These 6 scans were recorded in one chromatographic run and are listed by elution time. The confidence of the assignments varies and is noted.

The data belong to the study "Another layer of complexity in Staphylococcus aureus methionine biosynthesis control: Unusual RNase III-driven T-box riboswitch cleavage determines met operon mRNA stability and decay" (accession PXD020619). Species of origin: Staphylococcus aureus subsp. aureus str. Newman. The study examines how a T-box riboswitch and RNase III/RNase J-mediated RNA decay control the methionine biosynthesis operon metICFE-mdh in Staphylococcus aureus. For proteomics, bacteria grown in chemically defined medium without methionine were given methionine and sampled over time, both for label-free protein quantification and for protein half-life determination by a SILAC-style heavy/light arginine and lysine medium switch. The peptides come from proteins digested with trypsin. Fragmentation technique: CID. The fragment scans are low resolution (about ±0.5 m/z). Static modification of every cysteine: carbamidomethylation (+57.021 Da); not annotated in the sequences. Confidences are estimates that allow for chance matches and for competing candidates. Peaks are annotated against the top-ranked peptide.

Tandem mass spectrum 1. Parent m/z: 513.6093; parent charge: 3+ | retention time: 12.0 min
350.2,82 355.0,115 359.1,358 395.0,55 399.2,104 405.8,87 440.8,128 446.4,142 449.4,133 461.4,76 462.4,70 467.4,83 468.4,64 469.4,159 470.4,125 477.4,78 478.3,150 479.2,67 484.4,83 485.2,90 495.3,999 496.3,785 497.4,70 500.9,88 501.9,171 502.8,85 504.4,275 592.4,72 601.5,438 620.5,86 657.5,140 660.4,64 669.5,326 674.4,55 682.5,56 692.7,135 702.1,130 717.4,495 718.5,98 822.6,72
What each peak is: {"y7++": 359.1, "y9++": 484.4, "y11-H2O++": 592.4, "y11++": 601.5, "y6+": 620.5, "b12++": 657.5, "y12-H2O++": 660.4, "y12++": 669.5, "y7+": 717.4, "y7+ isotope": 718.5, "b7+": 822.6}
Top hit: SNK[+8.0142]YANK[+8.0142]PAEGHAK[+8.0142]
Confidence: 99%
Alternatives: -
Modified residues: a heavy SILAC label on K3, a heavy SILAC label on K7 and a heavy SILAC label on K14 | Error: -0.2 ppm | Bond coverage: 6 of 13 | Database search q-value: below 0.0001 | From protein: Large ribosomal subunit protein uL3 (rplC, A6QJ92)

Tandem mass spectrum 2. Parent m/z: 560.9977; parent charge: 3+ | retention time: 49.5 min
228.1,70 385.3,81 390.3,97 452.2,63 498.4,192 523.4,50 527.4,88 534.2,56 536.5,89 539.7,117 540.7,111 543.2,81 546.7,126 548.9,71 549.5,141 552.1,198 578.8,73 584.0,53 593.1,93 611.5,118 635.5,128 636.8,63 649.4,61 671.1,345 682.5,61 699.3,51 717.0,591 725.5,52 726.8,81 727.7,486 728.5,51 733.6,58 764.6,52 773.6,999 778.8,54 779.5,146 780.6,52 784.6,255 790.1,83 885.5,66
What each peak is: {"b2+": 228.1, "b10++": 527.4, "y11++": 578.8, "y6-NH3+": 611.5, "y12++": 635.5, "y13++": 671.1, "y7+": 725.5, "y14++": 727.7, "y15++": 784.6}
Top hit: INIAIHTGK[+8.0142]PGM[+15.9949]VIGK[+8.0142]
Confidence: 90%
Alternatives: -
Modified residues: a heavy SILAC label on K9, oxidation on M12 and a heavy SILAC label on K16 | Error: -0.9 ppm | Bond coverage: 7 of 15 | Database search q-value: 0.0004 | From protein: Small ribosomal subunit protein uS3 (rpsC, A6QJ86)

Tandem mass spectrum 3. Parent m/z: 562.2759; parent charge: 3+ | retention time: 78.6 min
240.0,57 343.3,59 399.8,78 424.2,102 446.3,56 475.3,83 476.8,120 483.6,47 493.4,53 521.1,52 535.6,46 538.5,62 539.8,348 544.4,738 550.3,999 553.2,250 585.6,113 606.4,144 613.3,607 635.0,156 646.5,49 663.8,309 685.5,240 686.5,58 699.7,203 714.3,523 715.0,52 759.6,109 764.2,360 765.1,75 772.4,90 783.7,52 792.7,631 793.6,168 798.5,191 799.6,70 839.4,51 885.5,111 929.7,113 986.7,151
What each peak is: {"b2-H2O+": 240.0, "b7-H2O++": 424.2, "y8++": 475.3, "y12+++": 476.8, "y9++": 539.8, "y10++": 613.3, "y11++": 663.8, "y12++": 714.3}
Top hit: EQTTFEEALDEAK[+8.0142]R[+10.0083]
Confidence: 90%
Alternatives: -
Modified residues: a heavy SILAC label on K13 and a heavy SILAC label on R14 | Error: -0.7 ppm | Bond coverage: 5 of 13 | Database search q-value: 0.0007 | From protein: Homoserine dehydrogenase (metL, A0A0H3K8E1)

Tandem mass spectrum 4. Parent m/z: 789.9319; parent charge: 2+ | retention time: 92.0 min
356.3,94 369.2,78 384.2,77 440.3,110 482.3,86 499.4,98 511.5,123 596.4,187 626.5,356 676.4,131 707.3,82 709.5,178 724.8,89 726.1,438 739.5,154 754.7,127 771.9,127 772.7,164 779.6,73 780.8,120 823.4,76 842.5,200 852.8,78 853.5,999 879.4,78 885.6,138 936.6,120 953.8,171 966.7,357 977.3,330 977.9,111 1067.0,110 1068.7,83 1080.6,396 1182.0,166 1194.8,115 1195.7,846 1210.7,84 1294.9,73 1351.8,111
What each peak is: {"a5+": 356.3, "y3+": 369.2, "b5+": 384.2, "y4+": 440.3, "b6-NH3+": 482.3, "b6+": 499.4, "y5+": 511.5, "b7-NH3+": 596.4, "y6+": 626.5, "y13++": 676.4, "b8-NH3+": 709.5, "y14++": 726.1, "y7+": 739.5, "y15++": 754.7, "precursor-H2O++": 780.8, "b9-NH3+": 823.4, "y8+": 853.5, "b10-NH3+": 936.6, "y9+": 966.7, "b11+": 1068.7, "y10+": 1080.6, "y11+": 1195.7, "b13+": 1210.7, "y12+": 1294.9, "y13+": 1351.8}
Top hit: AGVGVDNINIDAATLK[+8.0142]
Confidence: 99%
Alternatives: -
Modified residues: a heavy SILAC label on K16 | Error: -0.8 ppm | Bond coverage: 13 of 15 | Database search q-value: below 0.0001 | From protein: D-3-phosphoglycerate dehydrogenase (serA, A0A0H3KDB7)

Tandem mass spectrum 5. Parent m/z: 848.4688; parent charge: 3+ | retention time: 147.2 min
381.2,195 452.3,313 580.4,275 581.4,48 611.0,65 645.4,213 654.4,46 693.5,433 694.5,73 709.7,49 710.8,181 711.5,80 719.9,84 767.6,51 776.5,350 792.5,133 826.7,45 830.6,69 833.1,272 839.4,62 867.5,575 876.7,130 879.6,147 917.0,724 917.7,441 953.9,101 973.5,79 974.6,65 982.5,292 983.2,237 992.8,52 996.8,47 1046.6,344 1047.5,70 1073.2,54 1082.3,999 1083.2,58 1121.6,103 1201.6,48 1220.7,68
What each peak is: {"b6-H2O+": 580.4, "y11++": 611.0, "b7-H2O+": 693.5, "b7+": 711.5, "y14-H2O++": 767.6, "y14++": 776.5, "y15++": 833.1, "b9+": 879.6, "y17++": 917.0, "y18++": 973.5, "b19-H2O++": 982.5, "b10+": 992.8, "y11+": 1220.7}
Top hit: DGLKALLPAITETFDGIILANTTR
Confidence: 55%
Alternatives: -

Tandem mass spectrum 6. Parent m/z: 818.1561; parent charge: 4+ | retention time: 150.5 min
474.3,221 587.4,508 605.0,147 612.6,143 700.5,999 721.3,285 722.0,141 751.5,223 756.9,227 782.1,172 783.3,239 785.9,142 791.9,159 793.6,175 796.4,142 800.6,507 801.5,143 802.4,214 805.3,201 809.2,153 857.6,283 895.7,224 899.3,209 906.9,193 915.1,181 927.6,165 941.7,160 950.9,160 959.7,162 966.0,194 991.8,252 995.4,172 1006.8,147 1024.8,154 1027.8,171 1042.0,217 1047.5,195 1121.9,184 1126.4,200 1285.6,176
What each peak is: {"y3+": 474.3, "y4+": 587.4, "y5+": 700.5, "y13++": 756.9, "y6-NH3+": 796.4, "b17++": 915.1, "y7+": 927.6, "y16++": 959.7, "y17++": 995.4, "b10+": 1047.5, "b24++": 1285.6}
Top hit: GLSATIEEFVYAAEYIASQGNQNIILCER[+10.0083]
Confidence: 90%
Alternatives: -
Modified residues: a heavy SILAC label on R29 | Error: +0.1 ppm | Bond coverage: 9 of 28 | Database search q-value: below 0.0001 | From protein: DAHP synthetase-chorismate mutase (NWMN_1630, A0A0H3K927)